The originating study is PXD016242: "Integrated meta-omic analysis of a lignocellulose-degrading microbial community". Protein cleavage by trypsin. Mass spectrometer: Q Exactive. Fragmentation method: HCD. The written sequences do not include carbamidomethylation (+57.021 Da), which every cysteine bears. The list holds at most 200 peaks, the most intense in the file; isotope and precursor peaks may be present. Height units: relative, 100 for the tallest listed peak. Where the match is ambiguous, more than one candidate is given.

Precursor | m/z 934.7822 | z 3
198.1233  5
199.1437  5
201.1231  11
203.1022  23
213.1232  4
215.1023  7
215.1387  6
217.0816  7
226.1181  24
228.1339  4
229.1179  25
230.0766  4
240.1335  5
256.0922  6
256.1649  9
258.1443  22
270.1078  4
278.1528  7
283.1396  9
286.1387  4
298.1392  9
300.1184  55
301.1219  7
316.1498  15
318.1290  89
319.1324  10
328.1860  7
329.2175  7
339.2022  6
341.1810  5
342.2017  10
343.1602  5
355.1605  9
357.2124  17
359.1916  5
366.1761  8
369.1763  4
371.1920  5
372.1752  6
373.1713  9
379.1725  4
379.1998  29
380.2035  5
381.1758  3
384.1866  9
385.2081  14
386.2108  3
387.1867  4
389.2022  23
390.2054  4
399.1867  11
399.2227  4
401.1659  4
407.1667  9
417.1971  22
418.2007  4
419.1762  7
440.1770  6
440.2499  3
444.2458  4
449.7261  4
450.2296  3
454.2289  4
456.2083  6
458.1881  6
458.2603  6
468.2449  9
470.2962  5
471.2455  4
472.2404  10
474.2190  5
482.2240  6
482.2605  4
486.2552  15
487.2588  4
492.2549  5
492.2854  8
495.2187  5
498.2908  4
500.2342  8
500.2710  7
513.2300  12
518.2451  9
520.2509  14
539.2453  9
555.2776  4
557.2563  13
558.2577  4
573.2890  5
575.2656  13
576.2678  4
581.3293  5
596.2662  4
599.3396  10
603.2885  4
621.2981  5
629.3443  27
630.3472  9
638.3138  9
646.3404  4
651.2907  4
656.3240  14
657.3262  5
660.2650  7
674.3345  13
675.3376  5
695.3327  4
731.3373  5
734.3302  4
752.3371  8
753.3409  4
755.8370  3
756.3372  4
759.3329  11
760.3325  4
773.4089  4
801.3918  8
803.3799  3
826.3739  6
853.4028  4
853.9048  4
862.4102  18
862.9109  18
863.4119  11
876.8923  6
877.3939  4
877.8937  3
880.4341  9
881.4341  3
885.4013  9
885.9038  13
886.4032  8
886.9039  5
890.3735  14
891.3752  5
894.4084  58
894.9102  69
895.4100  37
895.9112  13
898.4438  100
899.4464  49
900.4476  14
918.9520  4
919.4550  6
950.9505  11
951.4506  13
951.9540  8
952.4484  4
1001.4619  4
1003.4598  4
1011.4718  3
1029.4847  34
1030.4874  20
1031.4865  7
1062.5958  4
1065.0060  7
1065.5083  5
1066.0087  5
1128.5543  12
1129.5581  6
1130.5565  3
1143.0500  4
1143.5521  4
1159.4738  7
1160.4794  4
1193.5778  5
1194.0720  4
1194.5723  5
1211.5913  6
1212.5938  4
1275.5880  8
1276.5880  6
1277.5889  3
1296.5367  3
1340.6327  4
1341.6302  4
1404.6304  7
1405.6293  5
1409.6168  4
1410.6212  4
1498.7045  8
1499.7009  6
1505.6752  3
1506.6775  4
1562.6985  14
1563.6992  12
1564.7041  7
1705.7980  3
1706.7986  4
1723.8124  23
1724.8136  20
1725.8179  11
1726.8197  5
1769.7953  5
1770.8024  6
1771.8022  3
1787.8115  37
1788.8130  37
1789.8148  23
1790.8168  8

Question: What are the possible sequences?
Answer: TTDVTGVVELPQGTEM[Oxidation]VMPGDHITMK
Assignment confidence: 99%
Other candidates: n/a

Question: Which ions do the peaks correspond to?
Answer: internal-PQ-CO at 198.1233, internal-VV at 199.1437, internal-VT at 201.1231, b2 at 203.1022, internal-DV at 215.1023, internal-IT at 215.1387, internal-TD at 217.0816, internal-PQ at 226.1181, internal-VE at 229.1179, internal-VTG-H2O at 240.1335, internal-GVV at 256.1649, internal-VTG at 258.1443, internal-PGD at 270.1078, y2 at 278.1528, internal-PQG at 283.1396, internal-TDV-H2O at 298.1392, b3-H2O at 300.1184, b3-H2O isotope at 301.1219, internal-TDV at 316.1498, b3 at 318.1290, b3 isotope at 319.1324, internal-VVE at 328.1860, internal-LPQ at 339.2022, internal-VEL at 342.2017, internal-VTGV at 357.2124, internal-DHI at 366.1761, internal-DVTG at 373.1713, y3 at 379.1998, y3 isotope at 380.2035, internal-PQGT at 384.1866, internal-GVVE at 385.2081, internal-GVVE isotope at 386.2108, a4 at 389.2022, a4 isotope at 390.2054, b4-H2O at 399.1867, internal-PGDH at 407.1667, b4 at 417.1971, b4 isotope at 418.2007, y8^2+ at 449.7261, y8^2+ isotope at 450.2296, internal-ELPQ at 468.2449, y4 at 492.2854, b5-H2O at 500.2342, internal-PQGTE at 513.2300, b5 at 518.2451, internal-PGDHI at 520.2509, b6-H2O at 557.2563, b6-H2O isotope at 558.2577, b6 at 575.2656, b6 isotope at 576.2678, internal-PGDHIT at 621.2981, y5 at 629.3443, y5 isotope at 630.3472, a7 at 646.3404, b7-H2O at 656.3240, b7-H2O isotope at 657.3262, internal-PQGTEM[Oxidation] at 660.2650, b7 at 674.3345, b7 isotope at 675.3376, b8 at 773.4089, y7 at 801.3918, y16-CH4SO^2+ at 862.4102, y16-CH4SO^2+ isotope at 862.9109, y16-CH4SO^2+ 2nd isotope at 863.4119, y8-H2O at 880.4341, y8-H2O isotope at 881.4341, y16-H2O^2+ at 885.4013, y16-NH3^2+ at 885.9038, y16-NH3^2+ isotope at 886.4032, y16-NH3^2+ 2nd isotope at 886.9039, y16^2+ at 894.4084, y16^2+ isotope at 894.9102, y16^2+ 2nd isotope at 895.4100, y16^2+ 3rd isotope at 895.9112, y8 at 898.4438, y8 isotope at 899.4464, y8 2nd isotope at 900.4476, y17-CH4SO^2+ at 918.9520, y17-CH4SO^2+ isotope at 919.4550, y17^2+ at 950.9505, y17^2+ isotope at 951.4506, y17^2+ 2nd isotope at 951.9540, y17^2+ 3rd isotope at 952.4484, y9-H2O at 1011.4718, y9 at 1029.4847, y9 isotope at 1030.4874, y9 2nd isotope at 1031.4865, y19^2+ at 1065.0060, y19^2+ isotope at 1065.5083, y19^2+ 2nd isotope at 1066.0087, y10 at 1128.5543, y10 isotope at 1129.5581, y10 2nd isotope at 1130.5565, y21^2+ at 1143.0500, y21^2+ isotope at 1143.5521, y22^2+ at 1193.5778, y22^2+ isotope at 1194.0720, y22^2+ 2nd isotope at 1194.5723, y11-CH4SO at 1211.5913, y11-CH4SO isotope at 1212.5938, y11 at 1275.5880, y11 isotope at 1276.5880, y11 2nd isotope at 1277.5889, y12-CH4SO at 1340.6327, y12-CH4SO isotope at 1341.6302, y12 at 1404.6304, y12 isotope at 1405.6293, y14-CH4SO at 1498.7045, y14-CH4SO isotope at 1499.7009, y13 at 1505.6752, y13 isotope at 1506.6775, y14 at 1562.6985, y14 isotope at 1563.6992, y14 2nd isotope at 1564.7041, y16-CH4SO at 1723.8124, y16-CH4SO isotope at 1724.8136, y16-CH4SO 2nd isotope at 1725.8179, y16-CH4SO 3rd isotope at 1726.8197, y16-H2O at 1769.7953, y16-H2O isotope at 1770.8024, y16-H2O 2nd isotope at 1771.8022, y16 at 1787.8115, y16 isotope at 1788.8130, y16 2nd isotope at 1789.8148, y16 3rd isotope at 1790.8168

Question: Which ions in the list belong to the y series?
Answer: y2, y3, y4, y5, y7, y8, y9, y10, y11, y12, y13, y14, y16, y17, y19, y21 and y22.

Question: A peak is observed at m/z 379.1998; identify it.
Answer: Assignment for m/z 379.1998: y3, i.e. the last 3 residues (TMK), charge 1+.

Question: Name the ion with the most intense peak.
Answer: Assignment for m/z 898.4438: y8, i.e. the last 8 residues (PGDHITMK), charge 1+.

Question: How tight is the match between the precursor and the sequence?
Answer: The mass error is -1.3 ppm, as the calculated m/z is 934.7835.